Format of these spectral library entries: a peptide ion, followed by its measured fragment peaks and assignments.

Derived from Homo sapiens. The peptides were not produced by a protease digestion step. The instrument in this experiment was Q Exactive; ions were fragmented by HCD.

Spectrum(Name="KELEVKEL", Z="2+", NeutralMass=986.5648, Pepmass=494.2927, msms=[(86.097,999,"immonium L/I"),(72.082,789,"immonium V"),(129.102,664),(201.087,623),(392.148,597),(84.081,468,"immonium K-NH3"),(132.102,368,"y1"),(70.066,291),(173.092,279),(674.281,240),(243.134,220,"y2-H2O"),(283.140,209),(166.053,199),(118.087,198),(120.081,165),(771.432,155),(753.422,152),(437.251,150),(485.779,139,"parent-NH3(2+)"),(485.282,138,"parent-H2O(2+)"),(102.055,132,"immonium E"),(429.245,125),(599.340,122,"b5"),(415.249,119),(74.061,119),(240.134,115,"b2-H2O"),(227.102,112),(428.743,111,"b7(2+)"),(166.086,103),(84.045,102,"immonium E-H2O"),(201.124,101),(122.081,96),(104.071,94),(361.188,89),(231.098,88),(389.240,86,"y3"),(314.171,85),(187.071,83),(727.438,83,"b6"),(474.268,83),(110.072,81),(136.076,81),(197.128,80),(420.235,78),(870.509,76),(159.077,74),(101.071,73),(217.154,68),(277.086,66),(203.102,65),(374.138,64),(509.234,63),(429.740,62),(155.082,61),(730.432,60,"y6"),(208.155,58),(189.087,56),(115.087,53),(411.225,53),(173.128,53),(172.108,52),(378.188,52),(728.384,49),(295.097,48)])
Match confidence: high

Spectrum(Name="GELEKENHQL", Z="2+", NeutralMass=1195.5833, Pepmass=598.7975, msms=[(86.097,999,"immonium L/I"),(590.296,987),(129.102,831),(104.071,720),(533.254,608,"b9(2+)"),(187.071,607,"b2"),(110.072,551,"immonium H"),(937.440,543,"b8"),(589.302,511),(243.134,458,"y2-NH3"),(477.736,421),(84.081,394,"immonium K-NH3"),(505.767,358,"y8(2+)"),(242.150,351,"y2-H2O"),(101.071,350,"immonium Q"),(992.526,349,"y8-H2O"),(897.442,285,"y7"),(159.077,277,"a2"),(581.293,276),(272.124,268),(542.258,256),(768.398,255,"y6"),(811.467,239),(469.222,235,"b8(2+)"),(122.081,214),(84.045,213,"immonium E-H2O"),(260.159,206,"y2"),(300.156,205,"b3"),(240.134,184),(571.313,182),(166.053,173),(557.285,166,"b5"),(120.081,165),(640.303,159,"y5"),(436.103,156),(423.737,155),(524.752,147),(909.436,146,"a8"),(132.102,145,"y1"),(201.087,145),(204.086,143),(1092.540,143),(397.217,142,"y3"),(686.335,142,"b6"),(455.222,141),(752.349,139),(136.076,137),(445.174,137),(102.055,136,"immonium E"),(581.783,134),(528.266,134),(440.222,133,"y7-H2O(2+)"),(751.371,133,"y6-NH3"),(591.289,131),(572.352,130),(709.407,130),(511.260,126,"y4"),(500.253,126),(1010.519,121,"y8"),(362.064,118),(429.198,117,"b4"),(488.212,117),(215.139,113),(547.791,111)])
Match confidence: very high

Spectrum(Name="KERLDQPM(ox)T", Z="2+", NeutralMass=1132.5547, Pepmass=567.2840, msms=[(770.415,999,"b6"),(535.286,990,"parent-CH4SO(2+)"),(364.153,741,"y3"),(642.356,599,"b5"),(475.757,597),(129.102,523),(507.756,506,"b8(2+)"),(84.081,371,"immonium K-NH3"),(434.239,298,"b7(2+)"),(461.759,261),(558.277,256,"parent-H2O(2+)"),(245.095,236,"int(PM(ox))"),(558.771,182,"parent-NH3(2+)"),(484.760,176),(753.386,170,"b6-NH3"),(557.799,161),(300.155,157,"y3-CH4SO"),(526.776,149),(499.244,140,"b8-NH3(2+)"),(467.245,138),(516.758,137),(104.071,136),(86.097,131,"immonium L/I"),(275.124,119),(346.141,111,"y3-H2O"),(267.101,105,"y2"),(201.087,104),(110.072,95),(504.286,92),(385.712,88,"b6(2+)"),(240.134,85,"b2-H2O"),(102.056,78,"y1-H2O"),(500.779,76),(377.199,76,"b6-NH3(2+)"),(466.748,74),(425.725,73,"b7-NH3(2+)"),(513.285,72),(393.703,72),(132.102,71),(1005.473,70,"y8"),(474.202,68,"y4-H2O"),(84.045,68,"immonium E-H2O"),(120.066,68,"y1"),(517.769,63),(431.222,62),(549.279,60),(526.284,60),(876.427,60,"y7"),(625.336,59,"b5-NH3"),(787.402,57),(199.108,57),(101.072,57,"immonium Q"),(136.076,56),(181.097,56),(492.216,54,"y4"),(742.416,52),(549.772,51),(292.165,49),(941.462,49),(203.102,48,"y2-CH4SO"),(173.092,47),(425.231,46,"b7-H2O(2+)"),(443.724,46),(858.433,46)])
Match confidence: very high